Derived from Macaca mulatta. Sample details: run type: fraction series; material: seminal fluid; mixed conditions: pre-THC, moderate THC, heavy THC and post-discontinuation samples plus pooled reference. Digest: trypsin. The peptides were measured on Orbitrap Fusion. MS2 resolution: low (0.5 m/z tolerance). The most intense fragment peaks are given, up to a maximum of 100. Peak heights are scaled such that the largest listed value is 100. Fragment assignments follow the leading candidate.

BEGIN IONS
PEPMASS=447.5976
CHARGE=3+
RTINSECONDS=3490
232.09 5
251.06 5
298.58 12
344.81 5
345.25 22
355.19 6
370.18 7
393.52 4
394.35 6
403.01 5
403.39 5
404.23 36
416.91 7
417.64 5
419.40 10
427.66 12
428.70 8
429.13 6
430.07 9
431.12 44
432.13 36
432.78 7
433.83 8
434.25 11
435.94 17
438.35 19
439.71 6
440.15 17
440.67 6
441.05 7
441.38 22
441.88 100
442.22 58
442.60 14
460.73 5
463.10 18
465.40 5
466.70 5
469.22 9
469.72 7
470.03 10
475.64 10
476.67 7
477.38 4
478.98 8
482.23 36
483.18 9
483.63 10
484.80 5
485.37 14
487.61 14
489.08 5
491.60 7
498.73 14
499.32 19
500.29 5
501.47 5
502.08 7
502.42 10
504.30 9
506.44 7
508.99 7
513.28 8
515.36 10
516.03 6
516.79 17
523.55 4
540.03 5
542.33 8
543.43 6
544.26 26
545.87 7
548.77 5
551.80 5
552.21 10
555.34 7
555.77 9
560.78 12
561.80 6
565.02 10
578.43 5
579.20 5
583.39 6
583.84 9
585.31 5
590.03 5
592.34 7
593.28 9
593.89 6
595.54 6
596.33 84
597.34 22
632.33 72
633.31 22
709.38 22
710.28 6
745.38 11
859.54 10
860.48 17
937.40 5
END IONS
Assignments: 232.09 = y2 +GR; 345.25 = y3 +L; 482.23 = y4 +H; 596.33 = y5 +N; 298.58 = y5^2+; 709.38 = y6 +I; 355.19 = y6^2+; 937.40 = y8 +PM; 469.22 = y8^2+; 404.23 = b1 +[+304.2071]-V; 632.33 = b3 +PM; 745.38 = b4 +I; 859.54 = b5 +N; 498.73 = b6^2+ +H; 555.77 = b7^2+ +L; 583.84 = b8^2+ +G; 441.88 = precursor-H2O^3+; 483.18 = y4 13C; 597.34 = y5 13C; 633.31 = b3 13C; 710.28 = y6 13C
Potential peptides:
#1 [+304.2071]-VPMINHLGR - confident
Calculated mass: 1339.7719 Da
Share of listed intensity explained: 40%
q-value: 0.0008
Source protein: Alpha-1-antitrypsin (LOC701220, A0A5F8ANV5)
Protein positions: 243-251
Measured neutral mass: 1339.771 Da